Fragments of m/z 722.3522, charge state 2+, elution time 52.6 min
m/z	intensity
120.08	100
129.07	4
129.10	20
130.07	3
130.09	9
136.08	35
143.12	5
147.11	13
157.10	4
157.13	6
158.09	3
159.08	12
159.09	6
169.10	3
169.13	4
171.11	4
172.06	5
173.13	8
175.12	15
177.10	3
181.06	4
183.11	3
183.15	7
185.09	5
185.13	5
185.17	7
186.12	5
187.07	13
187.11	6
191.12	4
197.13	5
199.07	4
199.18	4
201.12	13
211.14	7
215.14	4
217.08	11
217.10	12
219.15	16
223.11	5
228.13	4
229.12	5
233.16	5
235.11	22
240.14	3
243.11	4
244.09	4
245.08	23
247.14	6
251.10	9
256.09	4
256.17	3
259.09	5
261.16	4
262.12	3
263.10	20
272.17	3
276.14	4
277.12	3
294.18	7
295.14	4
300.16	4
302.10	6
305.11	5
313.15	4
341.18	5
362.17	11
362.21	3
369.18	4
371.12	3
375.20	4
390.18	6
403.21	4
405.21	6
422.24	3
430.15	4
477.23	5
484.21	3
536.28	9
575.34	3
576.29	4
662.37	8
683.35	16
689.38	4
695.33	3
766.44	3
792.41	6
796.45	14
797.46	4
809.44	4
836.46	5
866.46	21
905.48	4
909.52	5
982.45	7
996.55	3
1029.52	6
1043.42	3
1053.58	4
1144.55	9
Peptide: DELSYFLVDSAGK (85%)
Modified residues: none | Backbone bonds with an ion: 7 of 12 | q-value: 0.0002 | Peptide ends: one end was not made by the enzyme | Order not shown by the fragments: D1-E2, L3-Y5, S10-G12
Fragment ions: y1 +K (147.11) | y4 +SAG (362.21) | y5 +D (477.23) | y6 +V (576.29) | y7 +L (689.38) | y8 +F (836.46) | b2 +DE (245.08) | y1-H2O (129.10) | y1-NH3 (130.09) | y2-H2O (186.12) | y2-NH3 (187.11) | a2 (217.08) | F immonium (120.08) | Y immonium (136.08)

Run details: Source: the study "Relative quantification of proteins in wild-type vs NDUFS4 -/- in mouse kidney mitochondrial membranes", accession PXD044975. Source species: Mus musculus. The sample: material: kidney mitochondrial membranes; genotype: wild type; health: healthy; time: age 4-5 weeks. The peptides result from digestion with trypsin. Spectra were recorded on Q Exactive HF using HCD fragmentation.